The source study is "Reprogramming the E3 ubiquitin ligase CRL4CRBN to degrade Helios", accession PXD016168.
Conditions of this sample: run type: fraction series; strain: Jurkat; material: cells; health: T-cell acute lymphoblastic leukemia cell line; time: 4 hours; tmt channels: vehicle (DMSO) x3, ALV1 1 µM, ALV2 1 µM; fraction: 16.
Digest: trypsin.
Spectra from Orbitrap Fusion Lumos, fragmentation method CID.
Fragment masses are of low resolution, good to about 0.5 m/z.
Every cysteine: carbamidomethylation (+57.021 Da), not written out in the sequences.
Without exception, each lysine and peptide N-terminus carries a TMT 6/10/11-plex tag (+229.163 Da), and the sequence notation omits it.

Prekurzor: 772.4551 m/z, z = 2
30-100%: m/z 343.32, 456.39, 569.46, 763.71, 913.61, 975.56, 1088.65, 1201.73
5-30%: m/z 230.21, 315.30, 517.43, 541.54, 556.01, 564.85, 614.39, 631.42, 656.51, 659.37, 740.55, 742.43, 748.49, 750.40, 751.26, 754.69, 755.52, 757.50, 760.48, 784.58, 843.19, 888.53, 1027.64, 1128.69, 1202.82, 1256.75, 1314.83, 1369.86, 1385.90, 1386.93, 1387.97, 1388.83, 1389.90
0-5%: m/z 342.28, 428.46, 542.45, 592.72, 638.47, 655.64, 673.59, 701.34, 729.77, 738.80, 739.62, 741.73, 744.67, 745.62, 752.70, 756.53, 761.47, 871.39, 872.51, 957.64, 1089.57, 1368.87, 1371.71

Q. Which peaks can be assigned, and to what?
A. y4 517.43; y5 631.42; y6 760.48; y7 888.53; y8 975.56; y9 1088.65; y10 1201.73; b1 343.32; b2 456.39; b3 569.46; b4 656.51; b5 784.58; b6 913.61; b7 1027.64; b8 1128.69; b9 1256.75; b10 1369.86; y5-17 614.39; y6-18 742.43; y7-17 871.39; y8-18 957.64; b4-18 638.47; a1 315.30; a2 428.46; a3 541.54; parent-18^2 763.71; y6 iso1 761.47; y9 iso1 1089.57; y10 iso1 1202.82

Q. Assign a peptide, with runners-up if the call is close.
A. ILLSQENTQIR
Confidence in the match: 99%